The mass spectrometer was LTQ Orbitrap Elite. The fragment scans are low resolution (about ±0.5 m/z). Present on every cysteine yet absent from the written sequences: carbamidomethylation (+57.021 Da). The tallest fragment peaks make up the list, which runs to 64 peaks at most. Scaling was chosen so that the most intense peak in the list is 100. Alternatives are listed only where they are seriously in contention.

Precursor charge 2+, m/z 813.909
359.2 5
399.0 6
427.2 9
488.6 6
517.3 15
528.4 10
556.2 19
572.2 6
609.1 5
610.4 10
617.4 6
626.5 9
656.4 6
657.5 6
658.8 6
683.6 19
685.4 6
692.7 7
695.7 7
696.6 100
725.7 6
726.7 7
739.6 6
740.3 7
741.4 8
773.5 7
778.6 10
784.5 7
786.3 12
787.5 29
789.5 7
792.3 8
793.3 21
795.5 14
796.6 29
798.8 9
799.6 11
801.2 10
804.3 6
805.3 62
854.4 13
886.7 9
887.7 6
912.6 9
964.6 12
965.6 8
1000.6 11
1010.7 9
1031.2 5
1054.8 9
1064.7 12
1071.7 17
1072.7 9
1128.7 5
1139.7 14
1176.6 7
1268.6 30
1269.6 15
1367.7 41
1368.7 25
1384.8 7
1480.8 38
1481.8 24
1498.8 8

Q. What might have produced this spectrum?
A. [Ammonia-loss]-QSNNEANLREEVLK (99%)

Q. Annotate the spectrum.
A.
  359.2 y3
  617.4 y5
  773.5 y6
  886.7 y7
  1000.6 y8
  1071.7 y9
  427.2 b4
  556.2 b5
  741.4 b7
  854.4 b8
  1010.7 b9
  1139.7 b10
  1268.6 b11
  1367.7 b12
  1480.8 b13
  1498.8 y13-NH3
  610.4 b6-NH3
  805.3 p-H2O++
  887.7 y7 isotope
  1072.7 y9 isotope
  1269.6 b11 isotope
  1368.7 b12 isotope
  1481.8 b13 isotope

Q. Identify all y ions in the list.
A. y3, y5, y6, y7, y8 and y9.